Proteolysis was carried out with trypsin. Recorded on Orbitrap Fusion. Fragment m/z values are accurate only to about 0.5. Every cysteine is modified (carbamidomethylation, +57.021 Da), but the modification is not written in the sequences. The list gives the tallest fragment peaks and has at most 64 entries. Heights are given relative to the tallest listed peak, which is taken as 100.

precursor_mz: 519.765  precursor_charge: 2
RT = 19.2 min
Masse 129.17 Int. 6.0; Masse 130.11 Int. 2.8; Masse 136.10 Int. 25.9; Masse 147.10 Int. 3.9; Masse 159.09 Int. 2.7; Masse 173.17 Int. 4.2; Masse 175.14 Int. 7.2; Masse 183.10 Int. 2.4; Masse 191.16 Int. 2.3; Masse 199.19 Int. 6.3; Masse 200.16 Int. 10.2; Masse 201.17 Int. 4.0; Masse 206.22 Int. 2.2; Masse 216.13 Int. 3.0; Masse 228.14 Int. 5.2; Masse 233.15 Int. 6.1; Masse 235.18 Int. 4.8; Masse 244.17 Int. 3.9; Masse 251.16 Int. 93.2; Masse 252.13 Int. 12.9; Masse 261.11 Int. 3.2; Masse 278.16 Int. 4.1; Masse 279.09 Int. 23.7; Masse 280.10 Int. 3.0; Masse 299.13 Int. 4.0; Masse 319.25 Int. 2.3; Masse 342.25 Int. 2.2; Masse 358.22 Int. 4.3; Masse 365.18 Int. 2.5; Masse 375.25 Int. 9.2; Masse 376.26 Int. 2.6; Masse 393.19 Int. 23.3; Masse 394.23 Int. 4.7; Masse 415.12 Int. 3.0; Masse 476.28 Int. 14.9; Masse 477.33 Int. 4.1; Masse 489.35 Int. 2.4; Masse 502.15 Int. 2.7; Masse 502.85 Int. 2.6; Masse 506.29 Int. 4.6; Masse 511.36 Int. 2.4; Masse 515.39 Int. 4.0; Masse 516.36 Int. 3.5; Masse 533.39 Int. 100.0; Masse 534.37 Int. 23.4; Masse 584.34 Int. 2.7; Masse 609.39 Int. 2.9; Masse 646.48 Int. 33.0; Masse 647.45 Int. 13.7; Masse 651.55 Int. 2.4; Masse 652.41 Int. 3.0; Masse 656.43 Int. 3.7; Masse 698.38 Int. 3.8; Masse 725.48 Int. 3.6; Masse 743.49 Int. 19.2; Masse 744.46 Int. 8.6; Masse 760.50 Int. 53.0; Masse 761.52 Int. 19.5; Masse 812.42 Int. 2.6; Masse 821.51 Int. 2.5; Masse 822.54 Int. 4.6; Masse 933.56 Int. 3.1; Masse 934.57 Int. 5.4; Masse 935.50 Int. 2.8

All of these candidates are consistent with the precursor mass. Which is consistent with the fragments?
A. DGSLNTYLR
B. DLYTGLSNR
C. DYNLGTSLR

The answer is C. Matches among the b and y ions: 2 for A, 4 for B and 9 for C.

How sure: 99%
Assignments:
immonium Y	136.10
y1+	175.14
a2+	251.16
b2-H2O+	261.11
b2+	279.09
y3-NH3+	358.22
a3+	365.18
y3+	375.25
b3+	393.19
b3+ isotope	394.23
y4+	476.28
y4+ isotope	477.33
b4+	506.29
y5-H2O+	515.39
y5+	533.39
y5+ isotope	534.37
y6+	646.48
y6+ isotope	647.45
y7-NH3+	743.49
y7-NH3+ isotope	744.46
y7+	760.50
y7+ isotope	761.52